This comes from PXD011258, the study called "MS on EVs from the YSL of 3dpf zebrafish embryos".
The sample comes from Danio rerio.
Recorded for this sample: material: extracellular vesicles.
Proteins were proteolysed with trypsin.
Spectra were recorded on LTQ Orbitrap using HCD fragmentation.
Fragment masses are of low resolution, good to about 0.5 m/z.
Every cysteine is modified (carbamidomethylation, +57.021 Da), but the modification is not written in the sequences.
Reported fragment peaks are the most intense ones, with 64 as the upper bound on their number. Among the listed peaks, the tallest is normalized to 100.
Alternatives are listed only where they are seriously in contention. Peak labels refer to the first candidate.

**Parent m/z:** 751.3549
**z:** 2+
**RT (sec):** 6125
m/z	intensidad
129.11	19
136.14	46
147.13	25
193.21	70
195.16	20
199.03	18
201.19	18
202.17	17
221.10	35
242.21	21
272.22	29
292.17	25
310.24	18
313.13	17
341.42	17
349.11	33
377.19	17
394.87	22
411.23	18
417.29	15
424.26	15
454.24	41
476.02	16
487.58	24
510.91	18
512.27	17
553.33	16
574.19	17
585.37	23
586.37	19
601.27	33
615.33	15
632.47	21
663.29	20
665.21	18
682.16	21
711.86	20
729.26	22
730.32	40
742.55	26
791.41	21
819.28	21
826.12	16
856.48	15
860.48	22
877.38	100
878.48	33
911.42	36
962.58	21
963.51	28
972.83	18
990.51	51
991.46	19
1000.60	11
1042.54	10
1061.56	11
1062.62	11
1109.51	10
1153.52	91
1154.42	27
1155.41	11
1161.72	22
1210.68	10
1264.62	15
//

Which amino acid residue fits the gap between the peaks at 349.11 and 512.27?
For a gap of 163.16, the match is tyrosine (Y), with residue mass 163.06.

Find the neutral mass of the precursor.
With 1.00728 as the proton mass, (m/z − 1.00728) × 2 = 1500.695 Da.

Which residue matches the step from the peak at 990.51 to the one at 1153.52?
The separation is 163.01, consistent with tyrosine (Y) at residue mass 163.06.

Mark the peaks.
147.13 is y1, 310.24 is y2, 454.24 is y4, 601.27 is y5, 730.32 is y6, 877.38 is y7, 990.51 is y8, 1153.52 is y9, 221.10 is b2, 349.11 is b3, 512.27 is b4, 129.11 is y1-18, 292.17 is y2-18, 1264.62 is y10-17, 193.21 is a2, 742.55 is parent-18^2, 136.14 is immonium Y, 878.48 is y7 M+1, 991.46 is y8 M+1, 1154.42 is y9 M+1

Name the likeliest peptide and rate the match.
GYQYLFEFGSYK
Certainty: high, 99%

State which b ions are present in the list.
b2, b3 and b4.

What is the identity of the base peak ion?
For m/z 877.38, the assignment is y7: the last 7 residues (FEFGSYK), charge 1+.